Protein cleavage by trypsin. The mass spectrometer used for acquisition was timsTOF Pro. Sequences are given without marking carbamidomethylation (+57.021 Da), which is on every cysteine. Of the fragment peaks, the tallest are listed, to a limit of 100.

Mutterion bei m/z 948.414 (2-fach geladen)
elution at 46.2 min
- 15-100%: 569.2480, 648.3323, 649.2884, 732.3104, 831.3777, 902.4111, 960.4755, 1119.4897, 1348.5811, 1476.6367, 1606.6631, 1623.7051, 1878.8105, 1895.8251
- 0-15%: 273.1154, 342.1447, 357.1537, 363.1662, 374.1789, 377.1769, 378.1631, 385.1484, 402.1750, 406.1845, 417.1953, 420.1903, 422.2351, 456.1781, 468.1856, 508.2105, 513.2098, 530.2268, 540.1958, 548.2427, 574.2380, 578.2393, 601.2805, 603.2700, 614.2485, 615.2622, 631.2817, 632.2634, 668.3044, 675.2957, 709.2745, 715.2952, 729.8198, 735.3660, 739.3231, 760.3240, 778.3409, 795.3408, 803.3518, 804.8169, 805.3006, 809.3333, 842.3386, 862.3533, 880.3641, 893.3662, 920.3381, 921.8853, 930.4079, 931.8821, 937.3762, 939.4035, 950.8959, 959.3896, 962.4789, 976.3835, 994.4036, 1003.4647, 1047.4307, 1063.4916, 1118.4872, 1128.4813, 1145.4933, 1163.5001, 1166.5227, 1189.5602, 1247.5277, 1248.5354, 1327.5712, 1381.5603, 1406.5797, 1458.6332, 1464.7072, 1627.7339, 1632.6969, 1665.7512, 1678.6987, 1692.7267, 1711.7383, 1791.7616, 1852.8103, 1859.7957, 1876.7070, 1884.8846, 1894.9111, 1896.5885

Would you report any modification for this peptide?
The answer is no.

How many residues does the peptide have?
16 residues in total.

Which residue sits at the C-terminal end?
It is arginine (R).

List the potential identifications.
GQSFQTEDTAVYYCAR
Estimated probability: 0.99

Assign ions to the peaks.
406.1845  y3 +CAR
569.2480  y4 +Y
732.3104  y5 +Y
831.3777  y6 +V
902.4111  y7 +A
1003.4647  y8 +T
1118.4872  y9 +D
1247.5277  y10 +E
1348.5811  y11 +T
1476.6367  y12 +Q
1623.7051  y13 +F
273.1154  b3 +GQS
420.1903  b4 +F
548.2427  b5 +Q
649.2884  b6 +T
778.3409  b7 +E
893.3662  b8 +D
994.4036  b9 +T
1327.5712  b12 +AVY
615.2622  y10-H2O^2
1458.6332  y12-H2O
729.8198  y12-H2O^2
1606.6631  y13-NH3
803.3518  y13-H2O^2
1692.7267  y14-H2O
402.1750  b4-H2O
530.2268  b5-H2O
631.2817  b6-H2O
632.2634  b6-NH3
760.3240  b7-H2O
1047.4307  b10-H2O
939.4035  precursor-H2O^2
1895.8251  precursor
363.1662  int. QSF
377.1769  int. FQT
1119.4897  y9 13C

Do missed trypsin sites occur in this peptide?
Missed sites: 0.

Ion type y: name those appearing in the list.
y3, y4, y5, y6, y7, y8, y9, y10, y11, y12 and y13.

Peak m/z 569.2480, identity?
m/z 569.2480 is assigned as y4, that is, the last 4 residues (YCAR), charge 1+.

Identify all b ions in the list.
b3, b4, b5, b6, b7, b8, b9 and b12.